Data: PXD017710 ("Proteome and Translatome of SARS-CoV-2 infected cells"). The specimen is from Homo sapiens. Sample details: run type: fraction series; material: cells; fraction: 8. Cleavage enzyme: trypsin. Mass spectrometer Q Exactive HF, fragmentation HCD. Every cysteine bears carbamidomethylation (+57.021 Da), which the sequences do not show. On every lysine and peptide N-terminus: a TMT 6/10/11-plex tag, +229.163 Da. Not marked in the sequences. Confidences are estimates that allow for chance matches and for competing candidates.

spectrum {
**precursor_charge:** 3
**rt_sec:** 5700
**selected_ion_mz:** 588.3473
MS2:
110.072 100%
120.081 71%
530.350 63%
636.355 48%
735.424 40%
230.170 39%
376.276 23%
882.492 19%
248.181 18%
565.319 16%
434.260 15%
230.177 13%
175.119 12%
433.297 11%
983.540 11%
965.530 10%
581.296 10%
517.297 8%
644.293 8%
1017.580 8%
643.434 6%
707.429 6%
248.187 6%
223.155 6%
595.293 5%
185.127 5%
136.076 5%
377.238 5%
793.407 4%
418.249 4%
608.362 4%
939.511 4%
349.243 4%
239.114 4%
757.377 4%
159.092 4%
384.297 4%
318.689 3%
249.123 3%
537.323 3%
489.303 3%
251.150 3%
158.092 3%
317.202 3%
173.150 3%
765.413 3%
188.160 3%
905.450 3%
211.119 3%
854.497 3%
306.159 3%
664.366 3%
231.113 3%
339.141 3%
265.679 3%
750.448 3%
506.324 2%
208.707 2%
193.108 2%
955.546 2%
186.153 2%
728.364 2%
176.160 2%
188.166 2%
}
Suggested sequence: STFAVFTHLPGK
Certainty: 0.99
PTMs: only the fixed ones | Theoretical neutral mass: 1762.0183 Da | Error: +1.0 ppm | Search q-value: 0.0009 | From protein: Exocyst complex component 6B (EXOC6B, Q9Y2D4) | Location: 651-662 | Organism: Homo sapiens | Observed mass: 1762.020 Da | Residues the ladder does not order: none
Matched peaks: 110.072 imm H; 120.081 imm F; 530.350 y3; 636.355 b4; 735.424 b5; 230.170 cleaved tag; 376.276 y1; 882.492 b6; 565.319 b3; 433.297 y2; 983.540 b7; 965.530 b7-H2O; 643.434 y4; 707.429 a5; 223.155 int. HL-CO; 418.249 b2; 608.362 a4; 239.114 int. TH; 249.123 int. TF; 537.323 a3; 251.150 int. HL; 317.202 b1; 211.119 int. TH-CO; 854.497 a6; 231.113 int. TF-H2O; 265.679 y3^2; 955.546 a7